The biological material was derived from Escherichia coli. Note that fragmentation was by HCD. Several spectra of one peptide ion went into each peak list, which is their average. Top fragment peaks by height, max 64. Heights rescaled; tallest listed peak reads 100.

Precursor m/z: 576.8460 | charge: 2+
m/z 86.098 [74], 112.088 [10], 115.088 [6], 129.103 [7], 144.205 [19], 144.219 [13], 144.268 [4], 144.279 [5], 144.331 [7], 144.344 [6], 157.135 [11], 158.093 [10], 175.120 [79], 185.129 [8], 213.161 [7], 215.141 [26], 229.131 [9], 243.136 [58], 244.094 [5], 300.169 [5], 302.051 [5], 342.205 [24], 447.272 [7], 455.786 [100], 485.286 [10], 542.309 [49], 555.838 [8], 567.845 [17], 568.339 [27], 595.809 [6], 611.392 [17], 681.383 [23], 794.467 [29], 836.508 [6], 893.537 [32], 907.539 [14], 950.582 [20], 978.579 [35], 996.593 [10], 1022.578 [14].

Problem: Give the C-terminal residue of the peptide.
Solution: R (arginine).

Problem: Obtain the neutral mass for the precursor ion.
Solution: The value is 1151.677 Da, the product of (m/z − 1.00728) and 2.

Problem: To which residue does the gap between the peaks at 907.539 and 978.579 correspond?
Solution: A difference of 71.040 is observed; it matches alanine (A), residue mass 71.037.

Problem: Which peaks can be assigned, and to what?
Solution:
86.098 → immonium L/I
112.088 → immonium R-NH3
158.093 → y1-NH3
175.120 → y1
213.161 → VL internal
215.141 → a2
229.131 → y2-NH3
243.136 → b2
300.169 → y3-NH3
342.205 → b3
447.272 → y9-NH3++
455.786 → y9++
485.286 → y5
542.309 → y6
567.845 → prec-H2O++
568.339 → prec-NH3++
611.392 → b5
681.383 → y7-NH3
794.467 → y8-NH3
836.508 → b8
893.537 → y9-NH3
907.539 → b9
950.582 → a10
978.579 → b10
1022.578 → y10-NH3

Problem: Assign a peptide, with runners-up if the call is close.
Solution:
  IEVLRGPAAAR [0.99]